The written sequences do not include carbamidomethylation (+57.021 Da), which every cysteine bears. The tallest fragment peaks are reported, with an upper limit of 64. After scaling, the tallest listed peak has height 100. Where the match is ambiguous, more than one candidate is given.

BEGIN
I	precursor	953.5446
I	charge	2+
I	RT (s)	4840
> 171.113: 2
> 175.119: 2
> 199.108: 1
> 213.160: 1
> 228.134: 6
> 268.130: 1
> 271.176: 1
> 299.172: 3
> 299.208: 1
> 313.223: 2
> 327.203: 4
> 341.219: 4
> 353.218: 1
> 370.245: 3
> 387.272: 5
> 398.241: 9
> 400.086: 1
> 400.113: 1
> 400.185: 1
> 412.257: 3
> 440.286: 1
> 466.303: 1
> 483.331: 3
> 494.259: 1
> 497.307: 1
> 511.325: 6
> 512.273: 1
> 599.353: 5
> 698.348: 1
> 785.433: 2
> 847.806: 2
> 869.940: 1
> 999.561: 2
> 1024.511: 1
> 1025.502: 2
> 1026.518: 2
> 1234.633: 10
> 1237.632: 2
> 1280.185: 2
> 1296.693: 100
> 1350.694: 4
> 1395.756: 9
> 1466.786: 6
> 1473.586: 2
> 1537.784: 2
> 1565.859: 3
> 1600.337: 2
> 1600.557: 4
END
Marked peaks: y1 +R = 175.119 | y3 +VL = 387.272 | y5 +PD = 599.353 | y6 +W = 785.433 | y8 +TL = 999.561 | y11 +PAE = 1296.693 | y12 +V = 1395.756 | y13 +A = 1466.786 | y14 +V = 1565.859 | b3 +GGL = 228.134 | b4 +I = 341.219 | b5 +V = 440.286 | b6 +A = 511.325 | y2-NH3 = 271.176 | y3-NH3 = 370.245 | a4 = 313.223 | a6 = 483.331 | int(GL) = 171.113 | int(IV) = 213.160 | int(PAETL) = 512.273 | int(PAETLW) = 698.348
Top hit: GGLIVAVPAETLWPDVLR (prob. 99%)
Elemental formula: C89H144N22O24
Mass error: +1.2 ppm
Matched intensity: 72%
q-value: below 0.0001
Precursor neutral mass: 1905.075 Da
Order taken from the database: G1-L3, P8-E10, T11-L12, P14-D15, V16-L17

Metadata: Species of origin: Schistosoma mansoni. Recorded for this sample: material: esophageal fragment; time: adult, 45 days after mouse infection. The enzyme used for digestion was trypsin.